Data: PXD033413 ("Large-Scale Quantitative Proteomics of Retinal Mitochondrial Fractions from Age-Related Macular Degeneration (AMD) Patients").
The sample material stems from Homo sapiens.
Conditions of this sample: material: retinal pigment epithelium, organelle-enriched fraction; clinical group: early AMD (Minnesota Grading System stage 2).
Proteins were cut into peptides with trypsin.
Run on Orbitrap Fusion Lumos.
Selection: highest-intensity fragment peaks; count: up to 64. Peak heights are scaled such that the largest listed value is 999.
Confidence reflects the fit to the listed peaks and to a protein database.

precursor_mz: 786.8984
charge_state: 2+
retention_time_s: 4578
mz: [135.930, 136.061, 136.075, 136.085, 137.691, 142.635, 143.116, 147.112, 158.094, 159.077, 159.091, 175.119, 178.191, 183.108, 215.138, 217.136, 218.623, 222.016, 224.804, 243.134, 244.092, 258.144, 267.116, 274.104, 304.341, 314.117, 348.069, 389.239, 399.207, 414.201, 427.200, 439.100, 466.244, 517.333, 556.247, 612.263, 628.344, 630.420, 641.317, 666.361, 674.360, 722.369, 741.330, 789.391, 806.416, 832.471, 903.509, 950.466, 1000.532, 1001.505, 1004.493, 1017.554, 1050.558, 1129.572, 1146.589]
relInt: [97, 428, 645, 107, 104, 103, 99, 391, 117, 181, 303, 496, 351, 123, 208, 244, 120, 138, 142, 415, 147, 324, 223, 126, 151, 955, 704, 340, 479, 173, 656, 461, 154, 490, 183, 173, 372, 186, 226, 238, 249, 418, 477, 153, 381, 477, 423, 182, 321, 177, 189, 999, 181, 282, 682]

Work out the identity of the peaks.
ion	m/z
y1	147.112
y3	389.239
y4	517.333
y5	630.420
y7	832.471
y8	903.509
y9	1017.554
y10	1146.589
b3	314.117
b4	427.200
b5	556.247
b7	741.330
y2-H2O	258.144
y9-NH3	1000.532
y10-NH3	1129.572
y13-H2O^2	722.369
a4	399.207
AS internal	159.077
LE-CO internal	215.138
LE internal	243.134
EN internal	244.092
ASD internal	274.104

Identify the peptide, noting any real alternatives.
[-17.0265]-QAMLENASDIKLEK [99%]

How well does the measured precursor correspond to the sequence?
The theoretical value, m/z 786.9005, yields a relative error of -2.7 ppm.

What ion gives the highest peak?
m/z 1017.554 = y9; the last 9 residues (NASDIKLEK), charge 1+.